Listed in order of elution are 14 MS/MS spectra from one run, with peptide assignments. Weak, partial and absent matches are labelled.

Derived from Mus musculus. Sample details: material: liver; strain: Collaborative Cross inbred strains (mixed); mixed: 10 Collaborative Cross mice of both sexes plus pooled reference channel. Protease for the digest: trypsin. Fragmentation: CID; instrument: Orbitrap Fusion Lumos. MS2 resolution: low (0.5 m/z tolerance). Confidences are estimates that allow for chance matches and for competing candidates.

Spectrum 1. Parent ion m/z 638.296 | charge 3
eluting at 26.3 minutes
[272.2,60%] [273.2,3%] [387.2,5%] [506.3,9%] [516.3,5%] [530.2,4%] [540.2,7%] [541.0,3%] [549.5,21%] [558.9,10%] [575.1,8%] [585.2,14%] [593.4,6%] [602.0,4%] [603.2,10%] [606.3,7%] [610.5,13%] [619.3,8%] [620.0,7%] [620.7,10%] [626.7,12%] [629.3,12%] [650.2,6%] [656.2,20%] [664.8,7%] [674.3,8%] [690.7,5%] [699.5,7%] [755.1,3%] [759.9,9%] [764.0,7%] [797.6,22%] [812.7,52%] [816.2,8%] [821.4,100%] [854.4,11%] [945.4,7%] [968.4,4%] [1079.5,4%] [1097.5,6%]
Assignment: (tmt)-YISGFGNEC(cam)AS(-h2o)EDPR
Estimated confidence: highly likely
Modified residues: a TMT 6/10/11-plex tag on the N-terminus, carbamidomethylation on C9 and dehydration on S11; Formula: C79[13C]4H122N21[15N]O28S; Monoisotopic mass: 1911.8624 Da; Protein's organism: Mus musculus
Interpreted peaks:
m/z 272.2: y2
m/z 387.2: y3
m/z 506.3: b2
m/z 516.3: y4
m/z 530.2: y9++
m/z 540.2: b8-H2O++
m/z 549.5: b8++
m/z 558.9: y10++
m/z 585.2: y5
m/z 593.4: b3
m/z 620.7: b9-H2O++ or b9-NH3++
m/z 629.3: b9++
m/z 650.2: b4
m/z 656.2: y6
m/z 664.8: b10++
m/z 699.5: b11++
m/z 764.0: b12++
m/z 797.6: b5
m/z 812.7: b13-H2O++
m/z 816.2: y7
m/z 821.4: b13++
m/z 854.4: b6
m/z 945.4: y8
m/z 968.4: b7
m/z 1079.5: b8-H2O
m/z 1097.5: b8

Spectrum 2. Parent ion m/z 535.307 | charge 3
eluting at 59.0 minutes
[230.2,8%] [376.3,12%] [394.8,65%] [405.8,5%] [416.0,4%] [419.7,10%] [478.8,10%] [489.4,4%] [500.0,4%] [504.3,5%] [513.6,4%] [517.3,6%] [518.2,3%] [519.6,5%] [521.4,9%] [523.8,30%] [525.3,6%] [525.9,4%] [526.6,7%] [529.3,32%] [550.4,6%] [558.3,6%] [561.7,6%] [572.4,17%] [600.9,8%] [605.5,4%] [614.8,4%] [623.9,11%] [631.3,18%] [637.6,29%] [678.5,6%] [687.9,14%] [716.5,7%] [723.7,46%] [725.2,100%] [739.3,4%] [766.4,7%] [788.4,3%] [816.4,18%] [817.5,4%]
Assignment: (tmt)-LC(cam)DAVDVLLSLR with an M+1 precursor
Estimated confidence: less likely
Next best: (tmt)-QTLDELNQGK(tmt) (less likely)
Interpreted peaks for the first candidate:
m/z 394.8: b5++
m/z 529.3: p-H2O+++
m/z 558.3: b8++
m/z 614.8: b9++
m/z 631.3: y11++
m/z 788.4: b5

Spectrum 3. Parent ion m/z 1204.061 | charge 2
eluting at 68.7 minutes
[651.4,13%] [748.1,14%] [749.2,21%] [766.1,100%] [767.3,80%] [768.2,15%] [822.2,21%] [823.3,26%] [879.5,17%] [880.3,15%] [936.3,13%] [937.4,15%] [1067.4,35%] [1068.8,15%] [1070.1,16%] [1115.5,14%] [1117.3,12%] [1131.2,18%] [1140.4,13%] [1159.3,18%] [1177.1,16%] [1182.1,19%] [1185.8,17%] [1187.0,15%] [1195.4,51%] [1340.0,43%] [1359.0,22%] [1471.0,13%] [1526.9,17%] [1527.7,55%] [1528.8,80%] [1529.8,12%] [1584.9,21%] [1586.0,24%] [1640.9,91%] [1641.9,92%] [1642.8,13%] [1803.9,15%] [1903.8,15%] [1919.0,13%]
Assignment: (tmt)-NGSYDIGMAC(cam)GVESMTLSQR with an M+2 precursor
Estimated confidence: about even
Next best: (tmt)-NGSYDIGMAC(cam)GVESMTLSQ(deam)R with an M+1 precursor (less likely)
Protein's organism: Mus musculus
Interpreted peaks for the first candidate:
m/z 651.4: b4
m/z 748.1: b5-H2O
m/z 749.2: b5-NH3
m/z 766.1: b5
m/z 822.2: y7
m/z 879.5: b6
m/z 936.3: b7
m/z 1067.4: b8

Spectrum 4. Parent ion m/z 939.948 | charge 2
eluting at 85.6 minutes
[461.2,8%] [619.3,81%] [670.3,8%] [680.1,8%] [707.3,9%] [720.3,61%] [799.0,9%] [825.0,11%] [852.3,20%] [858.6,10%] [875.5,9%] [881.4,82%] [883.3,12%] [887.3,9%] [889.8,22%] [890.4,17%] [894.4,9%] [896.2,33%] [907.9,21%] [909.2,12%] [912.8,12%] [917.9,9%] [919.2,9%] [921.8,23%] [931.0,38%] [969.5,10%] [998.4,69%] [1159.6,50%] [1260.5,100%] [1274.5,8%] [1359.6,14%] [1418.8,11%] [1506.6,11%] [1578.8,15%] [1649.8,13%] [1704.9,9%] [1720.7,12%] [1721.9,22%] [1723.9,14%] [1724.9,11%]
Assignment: (tmt)-AC(cam)GSDYDFDVFVVR
Estimated confidence: almost certain
Modified residues: a TMT 6/10/11-plex tag on the N-terminus and carbamidomethylation on C2; Formula: C81[13C]4H124N19[15N]O26S; Monoisotopic mass: 1877.8821 Da; Protein's organism: Mus musculus
Interpreted peaks:
m/z 461.2: b2
m/z 619.3: y5
m/z 720.3: b5
m/z 881.4: y7
m/z 883.3: b6
m/z 931.0: p-H2O++
m/z 998.4: b7
m/z 1159.6: y9
m/z 1260.5: b9
m/z 1274.5: y10
m/z 1359.6: b10
m/z 1418.8: y12
m/z 1506.6: b11
m/z 1578.8: y13
m/z 1704.9: b13

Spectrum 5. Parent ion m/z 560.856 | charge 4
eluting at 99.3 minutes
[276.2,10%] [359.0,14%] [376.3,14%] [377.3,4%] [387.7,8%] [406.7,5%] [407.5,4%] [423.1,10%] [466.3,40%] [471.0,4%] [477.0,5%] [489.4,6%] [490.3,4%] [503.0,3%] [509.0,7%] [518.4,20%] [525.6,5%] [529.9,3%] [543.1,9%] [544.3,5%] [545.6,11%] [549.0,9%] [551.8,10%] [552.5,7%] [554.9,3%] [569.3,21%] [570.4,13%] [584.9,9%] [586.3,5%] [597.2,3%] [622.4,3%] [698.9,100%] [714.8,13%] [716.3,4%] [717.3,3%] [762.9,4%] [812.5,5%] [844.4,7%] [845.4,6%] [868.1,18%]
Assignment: (tmt)-EPIFQPEK(tmt)PIILK(tmt) with an M+1 precursor
Estimated confidence: highly likely
Modified residues: a TMT 6/10/11-plex tag on the N-terminus, a TMT 6/10/11-plex tag on K8 and a TMT 6/10/11-plex tag on K13; Formula: C99[13C]12H182N19[15N]3O25; Monoisotopic mass: 2238.3960 Da; Protein's organism: Mus musculus
Interpreted peaks:
m/z 376.3: y1
m/z 377.3: y1 13C
m/z 406.7: y5++
m/z 466.3: y8+++
m/z 489.4: y2
m/z 569.3: b3
m/z 698.9: y8++
m/z 714.8: b8++
m/z 716.3: b4
m/z 812.5: y5
m/z 844.4: b5

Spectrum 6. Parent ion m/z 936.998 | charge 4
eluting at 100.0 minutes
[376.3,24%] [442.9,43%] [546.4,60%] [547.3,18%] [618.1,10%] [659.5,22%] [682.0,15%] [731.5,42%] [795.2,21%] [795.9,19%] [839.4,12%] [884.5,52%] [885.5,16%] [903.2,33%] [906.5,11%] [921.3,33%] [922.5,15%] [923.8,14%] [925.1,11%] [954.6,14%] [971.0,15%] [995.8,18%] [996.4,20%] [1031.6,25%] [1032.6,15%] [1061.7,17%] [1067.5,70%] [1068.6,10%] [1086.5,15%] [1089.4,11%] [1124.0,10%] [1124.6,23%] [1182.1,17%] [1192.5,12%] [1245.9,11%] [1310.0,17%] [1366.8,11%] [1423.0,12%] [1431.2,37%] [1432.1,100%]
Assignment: K(tmt)PPVPLDWAEVQSQGEANADQQNEPQLGLK(tmt)
Estimated confidence: more likely than not
Next best: (tmt)-KPPVPLDWAEVQSQGEANADQQNEPQLGLK(tmt) (less likely)
Protein's organism: Mus musculus
Interpreted peaks for the first candidate:
m/z 376.3: y1
m/z 442.9: y6++
m/z 546.4: y3
m/z 547.3: y3 13C
m/z 659.5: y4
m/z 682.0: b10++
m/z 731.5: b11++
m/z 795.9: b12++
m/z 839.4: b13++
m/z 884.5: y6
m/z 885.5: y6 13C
m/z 903.2: b14++
m/z 922.5: b15-H2O++
m/z 971.0: y16++
m/z 996.4: b16++
m/z 1031.6: b17++
m/z 1124.6: b19++
m/z 1192.5: y20++
m/z 1245.9: b21++
m/z 1310.0: b22++
m/z 1366.8: b23++ or y10-NH3
m/z 1431.2: b24++

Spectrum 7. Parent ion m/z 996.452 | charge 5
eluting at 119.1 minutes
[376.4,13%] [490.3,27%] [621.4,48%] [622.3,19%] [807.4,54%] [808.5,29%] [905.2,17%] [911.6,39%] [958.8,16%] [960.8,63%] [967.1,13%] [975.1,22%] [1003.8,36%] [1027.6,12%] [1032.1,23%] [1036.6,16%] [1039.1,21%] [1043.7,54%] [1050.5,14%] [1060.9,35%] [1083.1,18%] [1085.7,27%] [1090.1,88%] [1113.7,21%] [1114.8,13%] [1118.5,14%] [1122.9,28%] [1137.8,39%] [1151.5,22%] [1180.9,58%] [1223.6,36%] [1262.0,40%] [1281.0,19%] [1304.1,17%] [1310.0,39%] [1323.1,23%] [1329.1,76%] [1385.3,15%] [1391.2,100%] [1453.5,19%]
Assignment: (tmt)-FFTSHNGMQFSTWDNDNDK(tmt)FEGNC(cam)AEQDGSGWWMNK(tmt) with an M+3 precursor
Estimated confidence: more likely than not
Next best: (tmt)-FFTSHN(deam)GMQFSTWDNDNDK(tmt)FEGNC(cam)AEQDGSGWWMNK(tmt) with an M+2 precursor (less likely)
Protein's organism: Mus musculus
Interpreted peaks for the first candidate:
m/z 376.4: y1
m/z 490.3: y2
m/z 621.4: y3
m/z 622.3: y3 13C
m/z 807.4: y4
m/z 808.5: y4 13C
m/z 958.8: b14++
m/z 1050.5: y6
m/z 1113.7: b24+++
m/z 1122.9: y17++
m/z 1137.8: y7
m/z 1151.5: b8

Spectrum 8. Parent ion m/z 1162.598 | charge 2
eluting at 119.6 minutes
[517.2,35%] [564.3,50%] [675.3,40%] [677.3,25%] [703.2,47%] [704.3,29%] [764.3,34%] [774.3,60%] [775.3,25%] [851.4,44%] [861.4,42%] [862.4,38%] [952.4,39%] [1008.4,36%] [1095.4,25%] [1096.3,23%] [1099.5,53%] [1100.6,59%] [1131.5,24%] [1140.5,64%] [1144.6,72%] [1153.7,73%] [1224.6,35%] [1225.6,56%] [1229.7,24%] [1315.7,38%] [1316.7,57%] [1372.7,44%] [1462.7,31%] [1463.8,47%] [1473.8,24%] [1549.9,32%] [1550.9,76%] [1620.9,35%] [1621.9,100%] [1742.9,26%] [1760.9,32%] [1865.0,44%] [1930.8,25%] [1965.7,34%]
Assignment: (tmt)-ETGWASFSEFTSSLSTK(tmt) with an M+1 precursor
Estimated confidence: almost certain
Modified residues: a TMT 6/10/11-plex tag on the N-terminus and a TMT 6/10/11-plex tag on K17; Formula: C99[13C]8H161N21[15N]2O34; Monoisotopic mass: 2322.1785 Da; Protein's organism: Mus musculus
Interpreted peaks:
m/z 517.2: b3
m/z 564.3: y3
m/z 675.3: a4
m/z 677.3: y4
m/z 703.2: b4
m/z 764.3: y5
m/z 774.3: b5
m/z 775.3: b5 13C
m/z 851.4: y6
m/z 861.4: b6
m/z 952.4: y7
m/z 1008.4: b7
m/z 1095.4: b8
m/z 1099.5: y8
m/z 1224.6: b9
m/z 1315.7: y10
m/z 1462.7: y11
m/z 1549.9: y12
m/z 1620.9: y13
m/z 1930.8: b16-NH3

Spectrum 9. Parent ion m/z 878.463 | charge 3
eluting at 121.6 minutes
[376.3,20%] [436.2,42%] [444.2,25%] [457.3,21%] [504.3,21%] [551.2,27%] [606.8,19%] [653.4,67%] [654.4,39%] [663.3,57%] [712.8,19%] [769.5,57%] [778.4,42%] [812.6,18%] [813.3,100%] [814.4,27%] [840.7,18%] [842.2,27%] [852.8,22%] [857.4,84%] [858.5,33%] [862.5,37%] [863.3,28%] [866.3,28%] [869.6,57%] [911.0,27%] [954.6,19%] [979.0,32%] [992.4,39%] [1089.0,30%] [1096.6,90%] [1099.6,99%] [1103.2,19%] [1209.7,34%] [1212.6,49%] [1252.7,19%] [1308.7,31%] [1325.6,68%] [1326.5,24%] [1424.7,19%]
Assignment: (tmt)-INPVC(cam)PADLVID(-h2o)HSIQVDFNR
Estimated confidence: about even
Next best: (tmt)-INPVC(cam)PADLVIDHS(-h2o)IQVDFNR (about even)
Protein's organism: Mus musculus
Interpreted peaks for the first candidate:
m/z 436.2: y3
m/z 457.3: b2
m/z 551.2: y4
m/z 606.8: y10++
m/z 653.4: b4
m/z 663.3: y11++
m/z 712.8: y12++
m/z 769.5: y13++
m/z 778.4: y6
m/z 813.3: b5
m/z 814.4: b5 13C
m/z 862.5: y15++
m/z 911.0: y16++
m/z 992.4: b16++
m/z 1089.0: y19++
m/z 1096.6: b8
m/z 1099.6: b18++
m/z 1209.7: b9
m/z 1212.6: y10
m/z 1308.7: b10
m/z 1325.6: y11
m/z 1326.5: y11 13C
m/z 1424.7: y12

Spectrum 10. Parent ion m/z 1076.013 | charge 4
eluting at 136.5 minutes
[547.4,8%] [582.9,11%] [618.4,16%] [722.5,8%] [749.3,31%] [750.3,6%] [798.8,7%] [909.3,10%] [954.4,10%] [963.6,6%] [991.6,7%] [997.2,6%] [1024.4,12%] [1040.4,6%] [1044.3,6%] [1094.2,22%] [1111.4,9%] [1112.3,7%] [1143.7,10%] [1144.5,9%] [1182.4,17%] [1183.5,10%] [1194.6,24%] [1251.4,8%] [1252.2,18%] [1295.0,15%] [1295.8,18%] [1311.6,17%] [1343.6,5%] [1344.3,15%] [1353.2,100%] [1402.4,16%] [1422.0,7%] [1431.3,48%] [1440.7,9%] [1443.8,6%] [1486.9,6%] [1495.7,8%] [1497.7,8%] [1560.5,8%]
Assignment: (tmt)-FLQMC(cam)DSAEEGVDSDTVN(deam)M(ox)FVVHPTTPAQYFHLLR
Estimated confidence: about even
Next best: (tmt)-FLQMC(cam)DSAEEGVDSDTVNM(ox)FVVHPTTPAQYFHLLR with an M+1 precursor (less likely)
Interpreted peaks for the first candidate:
m/z 618.4: b3
m/z 722.5: y12++
m/z 749.3: b4
m/z 750.3: b4 13C
m/z 798.8: b12++
m/z 909.3: b5
m/z 954.4: y25+++ or y16-H2O++
m/z 963.6: y16++
m/z 1024.4: b6
m/z 1040.4: y27+++
m/z 1111.4: b7
m/z 1112.3: b7 13C
m/z 1182.4: b8
m/z 1183.5: b8 13C
m/z 1194.6: y20++
m/z 1252.2: y21++
m/z 1295.8: y22++
m/z 1311.6: b9 or b21++
m/z 1353.2: y23++
m/z 1402.4: y24++
m/z 1422.0: y25-H2O++
m/z 1431.3: y25++
m/z 1440.7: b10
m/z 1443.8: y12
m/z 1495.7: y26++
m/z 1497.7: b11
m/z 1560.5: y27++

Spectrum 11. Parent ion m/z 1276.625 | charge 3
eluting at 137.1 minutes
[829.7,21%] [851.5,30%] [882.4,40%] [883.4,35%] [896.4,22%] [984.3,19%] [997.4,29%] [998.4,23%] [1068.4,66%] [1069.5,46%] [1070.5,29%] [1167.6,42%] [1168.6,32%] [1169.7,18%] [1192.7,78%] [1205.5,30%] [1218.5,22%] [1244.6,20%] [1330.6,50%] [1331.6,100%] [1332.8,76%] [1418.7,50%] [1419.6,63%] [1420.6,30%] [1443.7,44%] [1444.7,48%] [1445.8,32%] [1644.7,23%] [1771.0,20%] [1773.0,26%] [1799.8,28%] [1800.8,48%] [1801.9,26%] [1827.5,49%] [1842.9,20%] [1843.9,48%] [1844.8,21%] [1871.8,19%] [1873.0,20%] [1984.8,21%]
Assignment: (tmt)-DGMFSESSFN(deam)SPQGVAIADNVIYVADTENHLIR with an M+1 precursor
Estimated confidence: less likely
Next best: (tmt)-DGMFSESSFNSPQ(deam)GVAIADNVIYVADTENHLIR with an M+1 precursor (less likely); (tmt)-DGMFSESSFNSPQGVAIADN(deam)VIYVADTENHLIR with an M+1 precursor (less likely); (tmt)-DGMFSESSFNSPQGVAIADNVIYVADTENHLIR with an M+2 precursor (less likely)
Interpreted peaks for the first candidate:
m/z 851.5: b14++
m/z 882.4: y7
m/z 896.4: b6
m/z 997.4: y8
m/z 998.4: y8 13C
m/z 1068.4: y9
m/z 1069.5: y9 13C
m/z 1167.6: y10
m/z 1168.6: y10 13C
m/z 1192.7: b21++
m/z 1330.6: y11
m/z 1419.6: b11
m/z 1420.6: b11 13C
m/z 1443.7: y12
m/z 1444.7: y12 13C
m/z 1644.7: b13
m/z 1800.8: b15
m/z 1801.9: b15 13C
m/z 1842.9: y16
m/z 1871.8: b16
m/z 1984.8: b17

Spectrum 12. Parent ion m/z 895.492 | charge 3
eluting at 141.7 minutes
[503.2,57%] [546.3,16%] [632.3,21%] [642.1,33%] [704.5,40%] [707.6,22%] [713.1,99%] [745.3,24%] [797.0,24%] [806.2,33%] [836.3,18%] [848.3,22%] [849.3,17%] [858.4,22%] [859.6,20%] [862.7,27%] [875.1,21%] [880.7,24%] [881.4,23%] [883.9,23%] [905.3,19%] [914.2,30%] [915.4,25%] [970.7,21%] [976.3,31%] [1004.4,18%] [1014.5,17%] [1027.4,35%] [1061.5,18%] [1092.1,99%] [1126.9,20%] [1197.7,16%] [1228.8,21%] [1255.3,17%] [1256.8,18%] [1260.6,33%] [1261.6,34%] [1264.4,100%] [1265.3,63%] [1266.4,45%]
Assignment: no confident match

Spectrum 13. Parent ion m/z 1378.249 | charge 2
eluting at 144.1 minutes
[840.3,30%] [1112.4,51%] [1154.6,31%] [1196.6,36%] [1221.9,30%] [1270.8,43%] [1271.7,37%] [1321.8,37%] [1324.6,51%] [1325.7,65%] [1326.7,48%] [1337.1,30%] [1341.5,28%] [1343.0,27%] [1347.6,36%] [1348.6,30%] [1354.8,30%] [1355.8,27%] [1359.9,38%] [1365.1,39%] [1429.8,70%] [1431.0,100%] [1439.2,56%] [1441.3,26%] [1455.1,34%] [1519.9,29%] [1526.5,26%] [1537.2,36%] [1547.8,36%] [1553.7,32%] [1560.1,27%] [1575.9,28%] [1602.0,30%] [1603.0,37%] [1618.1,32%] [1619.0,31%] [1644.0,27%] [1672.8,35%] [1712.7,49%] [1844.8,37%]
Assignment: no confident match

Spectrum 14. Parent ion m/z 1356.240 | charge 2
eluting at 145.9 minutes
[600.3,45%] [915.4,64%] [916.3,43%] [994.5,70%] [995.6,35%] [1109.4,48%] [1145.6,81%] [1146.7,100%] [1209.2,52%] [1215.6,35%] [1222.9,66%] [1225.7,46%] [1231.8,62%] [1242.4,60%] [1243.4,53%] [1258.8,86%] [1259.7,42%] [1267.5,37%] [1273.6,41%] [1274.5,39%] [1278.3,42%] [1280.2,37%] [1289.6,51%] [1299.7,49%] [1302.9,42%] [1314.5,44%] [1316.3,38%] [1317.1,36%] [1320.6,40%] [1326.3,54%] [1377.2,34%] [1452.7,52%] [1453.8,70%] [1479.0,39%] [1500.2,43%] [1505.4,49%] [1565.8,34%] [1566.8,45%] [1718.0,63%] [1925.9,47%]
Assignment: (tmt)-AEGISVEMVIVEDDSAFTVLK(tmt) with an M+1 precursor
Estimated confidence: highly likely
Modified residues: a TMT 6/10/11-plex tag on the N-terminus and a TMT 6/10/11-plex tag on K21; Formula: C115[13C]8H202N24[15N]2O39S; Monoisotopic mass: 2709.4552 Da; Protein's organism: Mus musculus
Interpreted peaks:
m/z 600.3: b4
m/z 915.4: b7
m/z 916.3: b7 13C
m/z 994.5: y7
m/z 995.6: y7 13C
m/z 1109.4: y8
m/z 1145.6: b9
m/z 1452.7: y11
m/z 1565.8: y12